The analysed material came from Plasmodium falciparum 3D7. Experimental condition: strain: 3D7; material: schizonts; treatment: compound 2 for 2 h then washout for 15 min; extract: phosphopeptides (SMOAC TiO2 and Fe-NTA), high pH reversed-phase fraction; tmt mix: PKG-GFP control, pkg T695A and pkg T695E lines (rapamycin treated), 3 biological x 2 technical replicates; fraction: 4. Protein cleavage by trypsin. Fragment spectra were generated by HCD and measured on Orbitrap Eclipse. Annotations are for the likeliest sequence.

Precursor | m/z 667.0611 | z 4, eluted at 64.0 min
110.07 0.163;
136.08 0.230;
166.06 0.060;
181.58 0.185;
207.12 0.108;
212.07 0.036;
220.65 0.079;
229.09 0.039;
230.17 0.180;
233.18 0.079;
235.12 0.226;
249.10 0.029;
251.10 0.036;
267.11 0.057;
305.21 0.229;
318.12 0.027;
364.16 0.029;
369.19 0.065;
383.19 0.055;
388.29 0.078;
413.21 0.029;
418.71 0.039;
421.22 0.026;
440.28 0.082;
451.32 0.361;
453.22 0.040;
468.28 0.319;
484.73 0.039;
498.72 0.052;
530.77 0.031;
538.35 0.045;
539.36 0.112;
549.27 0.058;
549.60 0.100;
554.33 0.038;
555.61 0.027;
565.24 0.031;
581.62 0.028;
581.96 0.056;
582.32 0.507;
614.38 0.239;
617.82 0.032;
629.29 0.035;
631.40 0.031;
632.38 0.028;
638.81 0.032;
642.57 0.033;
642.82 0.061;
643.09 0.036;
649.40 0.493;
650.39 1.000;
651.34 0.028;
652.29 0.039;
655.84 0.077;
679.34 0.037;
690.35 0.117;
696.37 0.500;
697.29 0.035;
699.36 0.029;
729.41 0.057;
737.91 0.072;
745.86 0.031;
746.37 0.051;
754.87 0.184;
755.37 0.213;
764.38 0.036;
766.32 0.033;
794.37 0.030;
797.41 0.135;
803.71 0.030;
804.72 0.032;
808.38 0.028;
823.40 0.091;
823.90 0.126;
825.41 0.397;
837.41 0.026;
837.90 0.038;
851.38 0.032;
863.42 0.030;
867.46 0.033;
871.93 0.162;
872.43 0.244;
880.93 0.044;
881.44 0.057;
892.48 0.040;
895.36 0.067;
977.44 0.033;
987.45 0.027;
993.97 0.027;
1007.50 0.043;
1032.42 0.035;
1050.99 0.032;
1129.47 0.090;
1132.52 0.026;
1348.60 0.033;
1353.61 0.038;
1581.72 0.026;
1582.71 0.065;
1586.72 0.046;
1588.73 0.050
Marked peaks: 451.32 = y1, 614.38 = y2, 729.41 = y3, 892.48 = y4, 1007.50 = y5, 655.84 = y7^2, 468.28 = b1, 582.32 = b2, 696.37 = b3, 825.41 = b4, 690.35 = y8-98^2, 754.87 = y9-98^2, 823.40 = y10-98^2, 871.93 = y11-98^2, 679.34 = b3-17, 808.38 = b4-17, 629.29 = b8-98^2, 977.44 = b13-98^2, 440.28 = a1, 554.33 = a2, 797.41 = a4, 642.57 = precursor-98^4, 364.16 = int. EPH, 110.07 = imm H, 136.08 = imm Y, 305.21 = whole tag, 642.82 = precursor-98^4 isotope, 755.37 = y9-98^2 isotope, 823.90 = y10-98^2 isotope, 872.43 = y11-98^2 isotope
Peptide candidates: {"(tmtpro)-YNNEPHES(ph)FRDYDYK(tmtpro)": "high"}
Modified residues: a TMTpro tag on the N-terminus, phosphorylation on S8 and a TMTpro tag on K15
Molecular formula: C104[13C]14H168N25[15N]4O39P
Error: +0.4 ppm
Intensity explained: 49%
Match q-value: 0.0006
From protein: Protein serine/threonine kinase-1 (PF3D7_1445400, Q8IL19)
Protein's organism: Plasmodium falciparum
Stretches of unproven order: P5-S8, F9-R10